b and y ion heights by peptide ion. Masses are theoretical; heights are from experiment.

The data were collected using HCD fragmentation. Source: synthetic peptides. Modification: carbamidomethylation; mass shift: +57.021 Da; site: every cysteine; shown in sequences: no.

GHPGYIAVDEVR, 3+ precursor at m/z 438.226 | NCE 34
m/z 175.119 intensidad 19 [y1], m/z 195.088 intensidad 25 [b2], m/z 256.616 intensidad 1 [b5++], m/z 259.632 intensidad 1 [y4++], m/z 274.187 intensidad 46 [y2], m/z 292.140 intensidad 2 [b3], m/z 309.166 intensidad 2 [y5++], m/z 313.158 intensidad 1 [b6++], m/z 348.677 intensidad 1 [b7++], m/z 349.162 intensidad 8 [b4]
m/z 403.230 intensidad 47 [y3], m/z 512.225 intensidad 46 [b5], m/z 518.257 intensidad 100 [y4], m/z 617.325 intensidad 54 [y5], m/z 625.309 intensidad 28 [b6], m/z 688.362 intensidad 37 [y6], m/z 696.346 intensidad 22 [b7], m/z 795.415 intensidad 1 [b8], m/z 801.446 intensidad 1 [y7], m/z 910.442 intensidad 1 [b9]
m/z 964.510 intensidad 1 [y8], m/z 1021.531 intensidad 1 [y9]

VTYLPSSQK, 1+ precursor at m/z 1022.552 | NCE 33
m/z 147.113 intensidad 2 [y1], m/z 201.123 intensidad 3 [b2], m/z 275.171 intensidad 3 [y2], m/z 362.203 intensidad 11 [y3], m/z 364.187 intensidad 9 [b3], m/z 449.235 intensidad 4 [y4], m/z 477.271 intensidad 4 [b4], m/z 546.288 intensidad 100 [y5], m/z 574.324 intensidad 1 [b5], m/z 659.372 intensidad 11 [y6]
m/z 661.356 intensidad 1 [b6], m/z 748.388 intensidad 1 [b7], m/z 822.436 intensidad 5 [y7], m/z 876.446 intensidad 1 [b8], m/z 923.483 intensidad 3 [y8]

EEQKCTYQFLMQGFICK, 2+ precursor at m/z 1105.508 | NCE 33
m/z 147.113 intensidad 12 [y1], m/z 259.092 intensidad 4 [b2], m/z 307.143 intensidad 100 [y2], m/z 387.151 intensidad 9 [b3], m/z 420.228 intensidad 34 [y3], m/z 515.246 intensidad 4 [b4], m/z 567.296 intensidad 17 [y4], m/z 624.317 intensidad 54 [y5], m/z 664.303 intensidad 4 [b10++], m/z 675.277 intensidad 19 [b5]
m/z 752.376 intensidad 30 [y6], m/z 776.324 intensidad 5 [b6], m/z 822.363 intensidad 5 [b13++], m/z 883.416 intensidad 50 [y7], m/z 912.436 intensidad 13 [y14++], m/z 939.388 intensidad 5 [b7], m/z 976.465 intensidad 10 [y15++], m/z 996.501 intensidad 33 [y8], m/z 1067.446 intensidad 4 [b8], m/z 1143.569 intensidad 38 [y9]
m/z 1271.628 intensidad 22 [y10], m/z 1327.599 intensidad 4 [b10], m/z 1434.691 intensidad 16 [y11], m/z 1535.739 intensidad 20 [y12], m/z 1695.769 intensidad 12 [y13]

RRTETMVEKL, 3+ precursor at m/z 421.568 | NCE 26
m/z 132.102 intensidad 17 [y1], m/z 260.197 intensidad 7 [y2], m/z 272.154 intensidad 3 [b4++], m/z 313.210 intensidad 1 [b2], m/z 322.677 intensidad 2 [b5++], m/z 388.198 intensidad 10 [b6++], m/z 389.239 intensidad 1 [y3], m/z 437.732 intensidad 28 [b7++], m/z 502.253 intensidad 100 [b8++], m/z 566.301 intensidad 58 [b9++]
m/z 720.396 intensidad 1 [y6], m/z 775.388 intensidad 1 [b6], m/z 874.456 intensidad 1 [b7], m/z 1003.499 intensidad 1 [b8]

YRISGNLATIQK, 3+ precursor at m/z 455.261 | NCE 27
m/z 147.113 intensidad 5 [y1], m/z 245.155 intensidad 4 [y4++], m/z 275.171 intensidad 15 [y2], m/z 280.674 intensidad 2 [y5++], m/z 320.172 intensidad 3 [b2], m/z 337.216 intensidad 2 [y6++], m/z 346.180 intensidad 9 [b6++], m/z 388.255 intensidad 12 [y3], m/z 402.722 intensidad 7 [b7++], m/z 433.256 intensidad 2 [b3]
m/z 438.240 intensidad 1 [b8++], m/z 488.764 intensidad 2 [b9++], m/z 489.303 intensidad 69 [y4], m/z 520.288 intensidad 5 [b4], m/z 522.806 intensidad 1 [y10++], m/z 560.340 intensidad 57 [y5], m/z 577.309 intensidad 13 [b5], m/z 673.424 intensidad 7 [y6], m/z 691.352 intensidad 100 [b6], m/z 804.436 intensidad 27 [b7]
m/z 875.473 intensidad 3 [b8], m/z 976.521 intensidad 1 [b9]

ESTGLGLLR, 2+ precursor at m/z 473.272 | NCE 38
m/z 175.119 intensidad 26 [y1], m/z 217.082 intensidad 4 [b2], m/z 286.200 intensidad 2 [y5++], m/z 288.203 intensidad 12 [y2], m/z 401.287 intensidad 9 [y3], m/z 458.309 intensidad 100 [y4], m/z 571.393 intensidad 25 [y5], m/z 628.414 intensidad 52 [y6], m/z 729.462 intensidad 24 [y7], m/z 816.494 intensidad 6 [y8]

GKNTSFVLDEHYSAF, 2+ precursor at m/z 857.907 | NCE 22
m/z 166.086 intensidad 4 [y1], m/z 186.124 intensidad 28 [b2], m/z 237.123 intensidad 5 [y2], m/z 300.167 intensidad 7 [b3], m/z 324.155 intensidad 4 [y3], m/z 401.214 intensidad 13 [b4], m/z 487.219 intensidad 10 [y4], m/z 488.246 intensidad 11 [b5], m/z 614.801 intensidad 13 [b11++], m/z 624.278 intensidad 15 [y5]
m/z 635.315 intensidad 17 [b6], m/z 696.333 intensidad 50 [b12++], m/z 734.383 intensidad 25 [b7], m/z 739.849 intensidad 53 [b13++], m/z 753.320 intensidad 24 [y6], m/z 775.368 intensidad 100 [b14++], m/z 829.396 intensidad 3 [y14++], m/z 847.467 intensidad 26 [b8], m/z 868.347 intensidad 31 [y7], m/z 962.494 intensidad 23 [b9]
m/z 981.431 intensidad 40 [y8], m/z 1080.500 intensidad 26 [y9], m/z 1091.537 intensidad 7 [b10], m/z 1227.568 intensidad 20 [y10], m/z 1228.596 intensidad 20 [b11], m/z 1314.600 intensidad 17 [y11], m/z 1391.659 intensidad 5 [b12], m/z 1415.648 intensidad 9 [y12], m/z 1529.691 intensidad 11 [y13]